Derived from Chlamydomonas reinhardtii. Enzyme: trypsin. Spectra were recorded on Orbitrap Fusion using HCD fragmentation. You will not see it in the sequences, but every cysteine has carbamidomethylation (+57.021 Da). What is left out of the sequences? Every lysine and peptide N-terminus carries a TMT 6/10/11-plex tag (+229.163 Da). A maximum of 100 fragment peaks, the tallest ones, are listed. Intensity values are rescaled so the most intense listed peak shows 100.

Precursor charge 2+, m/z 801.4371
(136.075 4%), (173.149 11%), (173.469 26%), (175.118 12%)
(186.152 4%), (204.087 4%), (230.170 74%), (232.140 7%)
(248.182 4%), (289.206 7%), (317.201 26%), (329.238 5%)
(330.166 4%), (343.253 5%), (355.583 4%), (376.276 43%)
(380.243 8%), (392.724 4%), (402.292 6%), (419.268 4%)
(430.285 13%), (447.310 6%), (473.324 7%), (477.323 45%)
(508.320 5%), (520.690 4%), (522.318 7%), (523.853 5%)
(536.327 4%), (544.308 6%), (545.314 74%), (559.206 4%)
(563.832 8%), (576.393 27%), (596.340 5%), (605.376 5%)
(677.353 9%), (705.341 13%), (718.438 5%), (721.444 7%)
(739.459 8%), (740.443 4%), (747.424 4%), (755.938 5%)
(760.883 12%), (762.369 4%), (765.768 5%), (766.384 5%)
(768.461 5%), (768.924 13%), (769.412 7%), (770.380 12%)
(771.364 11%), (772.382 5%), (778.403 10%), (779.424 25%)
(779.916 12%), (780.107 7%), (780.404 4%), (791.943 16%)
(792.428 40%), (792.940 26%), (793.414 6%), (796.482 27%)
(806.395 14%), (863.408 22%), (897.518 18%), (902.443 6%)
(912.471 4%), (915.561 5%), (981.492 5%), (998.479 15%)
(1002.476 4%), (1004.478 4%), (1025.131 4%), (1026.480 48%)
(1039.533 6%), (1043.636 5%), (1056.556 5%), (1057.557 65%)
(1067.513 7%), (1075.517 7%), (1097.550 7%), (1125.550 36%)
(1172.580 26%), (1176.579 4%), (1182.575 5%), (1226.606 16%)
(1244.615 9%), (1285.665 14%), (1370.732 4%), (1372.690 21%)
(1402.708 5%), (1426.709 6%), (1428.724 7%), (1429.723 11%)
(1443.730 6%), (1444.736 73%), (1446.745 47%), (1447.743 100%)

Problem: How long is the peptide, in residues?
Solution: 10 amino acid residues.

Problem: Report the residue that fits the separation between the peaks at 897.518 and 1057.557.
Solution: The distance between the peaks is 160.039, which fits the residue mass of cysteine (C) with carbamidomethylation, 160.031.

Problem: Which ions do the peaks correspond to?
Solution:
ion	m/z
y1 +K	376.276
y2 +T	477.323
y3 +V	576.393
y4 +Y	739.459
y5 +G	796.482
y6 +T	897.518
y7 +C	1057.557
y8 +D	1172.580
y9 +L	1285.665
b1 +S	317.201
b2 +L	430.285
b3 +D	545.314
b4 +C	705.341
b5 +T	806.395
b6 +G	863.408
b7 +Y	1026.480
b8 +V	1125.550
b9 +T	1226.606
y4-H2O	721.444
y7-H2O	1039.533
a1	289.206
a2	402.292
a4	677.353
a7	998.479
a8	1097.550
precursor-H2O^2+	792.428
imm Y	136.075
cleaved tag	230.170

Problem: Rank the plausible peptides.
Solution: SLDCTGYVTK
Certainty: very strong, 99%

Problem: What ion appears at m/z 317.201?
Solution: m/z 317.201 is labelled b1, which refers to the first residue (S), charge 1+.

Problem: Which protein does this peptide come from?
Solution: 3-oxoacyl-[acyl-carrier-protein] synthase (CHLRE_07g335300v5, A8JCK1), residues 97 to 106.

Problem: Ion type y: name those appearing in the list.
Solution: y1, y2, y3, y4, y5, y6, y7, y8 and y9.